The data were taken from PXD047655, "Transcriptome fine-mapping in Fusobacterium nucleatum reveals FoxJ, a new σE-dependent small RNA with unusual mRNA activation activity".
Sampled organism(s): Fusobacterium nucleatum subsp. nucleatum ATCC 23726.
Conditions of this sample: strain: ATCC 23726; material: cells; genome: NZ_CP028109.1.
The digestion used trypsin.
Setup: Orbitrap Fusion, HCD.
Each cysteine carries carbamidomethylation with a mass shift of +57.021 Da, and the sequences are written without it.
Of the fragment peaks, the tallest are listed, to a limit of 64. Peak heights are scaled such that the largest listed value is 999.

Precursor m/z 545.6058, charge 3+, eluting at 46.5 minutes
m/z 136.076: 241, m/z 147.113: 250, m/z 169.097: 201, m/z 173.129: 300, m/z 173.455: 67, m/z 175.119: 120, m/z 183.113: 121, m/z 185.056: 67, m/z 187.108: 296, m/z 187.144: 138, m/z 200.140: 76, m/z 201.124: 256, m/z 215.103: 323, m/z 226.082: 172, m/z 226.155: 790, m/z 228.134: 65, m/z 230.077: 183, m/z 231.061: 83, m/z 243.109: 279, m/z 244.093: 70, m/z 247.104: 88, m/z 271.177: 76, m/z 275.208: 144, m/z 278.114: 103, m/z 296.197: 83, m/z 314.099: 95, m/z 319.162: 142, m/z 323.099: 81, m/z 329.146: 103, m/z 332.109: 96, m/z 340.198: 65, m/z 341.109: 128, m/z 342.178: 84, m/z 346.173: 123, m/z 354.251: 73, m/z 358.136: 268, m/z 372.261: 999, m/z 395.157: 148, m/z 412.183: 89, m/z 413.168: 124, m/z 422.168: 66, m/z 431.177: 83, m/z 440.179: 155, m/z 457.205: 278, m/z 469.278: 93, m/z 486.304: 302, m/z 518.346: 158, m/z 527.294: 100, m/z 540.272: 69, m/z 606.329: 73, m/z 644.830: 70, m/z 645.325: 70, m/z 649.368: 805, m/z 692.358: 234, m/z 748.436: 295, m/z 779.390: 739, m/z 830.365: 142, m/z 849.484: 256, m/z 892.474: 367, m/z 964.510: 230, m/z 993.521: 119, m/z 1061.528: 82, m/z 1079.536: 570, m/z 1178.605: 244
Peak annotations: 147.113 = y1 +K, 275.208 = y2 +K, 372.261 = y3 +P, 486.304 = y4 +N, 649.368 = y5 +Y, 748.436 = y6 +V, 849.484 = y7 +T, 964.510 = y8 +D, 1079.536 = y9 +D, 540.272 = y9^2, 1178.605 = y10 +V, 215.103 = b2 +VD, 329.146 = b3 +N, 457.205 = b4 +Q, 354.251 = y3-H2O, 469.278 = y4-NH3, 1061.528 = y9-H2O, 644.830 = y11-H2O^2, 645.325 = y11-NH3^2, 440.179 = b4-NH3, 187.108 = a2, 173.129 = internal TV-CO, 183.113 = internal TV-H2O, 200.140 = internal QV-CO, 201.124 = internal TV, 226.155 = internal PK, 228.134 = internal QV, 230.077 = internal DN, 231.061 = internal DD, 243.109 = internal NQ, 278.114 = internal YN, 314.099 = internal DDT-H2O, 332.109 = internal DDT, 340.198 = internal NPK, 342.178 = internal NQV, 358.136 = internal DNQ, 431.177 = internal VDDT, 136.076 = Y immonium
Putative IDs:
1. VDNQVDDTVYNPKK	99%
Elemental formula: C70H111N19O26; Theoretical neutral mass: 1633.7948 Da; Precursor error: +0.5 ppm; Share of listed intensity explained: 69%; Protein: DegT/DnrJ/EryC1/StrS aminotransferase family protein (degT, D5RFH1); Taxon: Fusobacterium nucleatum; Stretches of unproven order: V1-D2